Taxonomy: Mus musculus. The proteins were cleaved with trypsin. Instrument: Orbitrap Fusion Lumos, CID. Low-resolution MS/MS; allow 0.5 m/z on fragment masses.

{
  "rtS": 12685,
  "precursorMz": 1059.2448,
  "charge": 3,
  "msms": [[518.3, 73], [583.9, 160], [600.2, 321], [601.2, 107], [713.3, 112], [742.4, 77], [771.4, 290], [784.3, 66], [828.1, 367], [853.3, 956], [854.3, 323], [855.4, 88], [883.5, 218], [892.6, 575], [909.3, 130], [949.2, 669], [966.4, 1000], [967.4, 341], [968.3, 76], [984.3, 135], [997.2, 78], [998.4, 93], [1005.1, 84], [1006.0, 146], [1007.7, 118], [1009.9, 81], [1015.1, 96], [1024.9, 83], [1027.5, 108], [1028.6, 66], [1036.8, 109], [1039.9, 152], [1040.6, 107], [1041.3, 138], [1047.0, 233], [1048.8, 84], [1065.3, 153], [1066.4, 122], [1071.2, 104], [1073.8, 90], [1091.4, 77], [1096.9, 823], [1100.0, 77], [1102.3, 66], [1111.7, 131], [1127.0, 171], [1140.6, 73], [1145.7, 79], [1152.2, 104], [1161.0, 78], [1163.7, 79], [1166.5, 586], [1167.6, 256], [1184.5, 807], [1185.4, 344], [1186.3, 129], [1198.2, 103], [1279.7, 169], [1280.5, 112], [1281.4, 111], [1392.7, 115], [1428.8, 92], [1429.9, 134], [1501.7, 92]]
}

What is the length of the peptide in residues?
25 residues.

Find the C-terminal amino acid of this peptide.
Arginine (R).

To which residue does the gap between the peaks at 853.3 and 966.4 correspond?
The residue matching the gap of 113.1 is leucine or isoleucine (L/I), residue mass 113.1.

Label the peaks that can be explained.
[(853.3, "y7"), (966.4, "y8 +L"), (1065.3, "y9 +V"), (1166.5, "y10 +T"), (1279.7, "y11 +L"), (1392.7, "y12 +I"), (1096.9, "y19²⁺"), (784.3, "b4"), (883.5, "b5 +V"), (984.3, "b6 +T"), (1184.5, "b8 +SL"), (1428.8, "b10 +PF"), (828.1, "b12²⁺ +LL"), (892.6, "b13²⁺ +E"), (949.2, "b14²⁺ +I"), (1006.0, "b15²⁺ +L"), (1501.7, "b24²⁺"), (1047.0, "b16-H2O²⁺"), (854.3, "y7 iso1"), (967.4, "y8 iso1"), (1066.4, "y9 iso1"), (1167.6, "y10 iso1"), (1185.4, "b8 iso1"), (1280.5, "y11 iso1")]

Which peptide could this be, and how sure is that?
{"(tmtpro)-YSNDVTSLPFLLEILTVLPEEVHSR": "confident"}